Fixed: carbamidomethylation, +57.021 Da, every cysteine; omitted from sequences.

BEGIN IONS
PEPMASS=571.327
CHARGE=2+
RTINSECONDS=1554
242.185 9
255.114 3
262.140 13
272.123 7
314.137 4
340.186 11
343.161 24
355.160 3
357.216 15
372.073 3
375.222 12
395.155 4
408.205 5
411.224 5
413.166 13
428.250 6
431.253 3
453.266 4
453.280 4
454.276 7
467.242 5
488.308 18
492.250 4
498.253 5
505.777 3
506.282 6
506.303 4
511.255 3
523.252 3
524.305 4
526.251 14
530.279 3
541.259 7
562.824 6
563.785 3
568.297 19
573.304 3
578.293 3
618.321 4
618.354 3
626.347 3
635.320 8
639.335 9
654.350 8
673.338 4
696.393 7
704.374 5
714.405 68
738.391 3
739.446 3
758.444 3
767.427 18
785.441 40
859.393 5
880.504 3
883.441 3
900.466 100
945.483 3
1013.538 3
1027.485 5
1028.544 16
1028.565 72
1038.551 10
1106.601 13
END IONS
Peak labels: 262.140 [y2] | 375.222 [y3] | 488.308 [y4] | 714.405 [y6] | 785.441 [y7] | 900.466 [y8] | 1028.565 [y9] | 242.185 [b2] | 357.216 [b3] | 428.250 [b4] | 654.350 [b6] | 767.427 [b7] | 880.504 [b8] | 696.393 [y6-H2O] | 883.441 [y8-NH3] | 505.777 [y9-H2O^2+] | 340.186 [b3-NH3] | 411.224 [b4-NH3] | 626.347 [a6] | 562.824 [p-NH3^2+] | 413.166 [internal-DAPE] | 568.297 [internal-PEILD]
Peptide matches: {"LKDAPEILDK": 0.99}
Modified residues: none
Monoisotopic mass: 1140.6390 Da
Share of listed intensity explained: 66%
Bonds covered: 7 of 9
Protein's organism: Caulobacter vibrioides
Neutral mass: 1140.639 Da
Order not fixed by the main ion series: P5-E6, D9-K10

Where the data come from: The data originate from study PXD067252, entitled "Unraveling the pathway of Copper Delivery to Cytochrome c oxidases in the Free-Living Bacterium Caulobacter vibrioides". Taxonomy: Caulobacter vibrioides NA1000. Experimental condition: strain: NA1000; material: whole cells. Protein digestion was performed with trypsin. Instrument of acquisition: timsTOF Pro.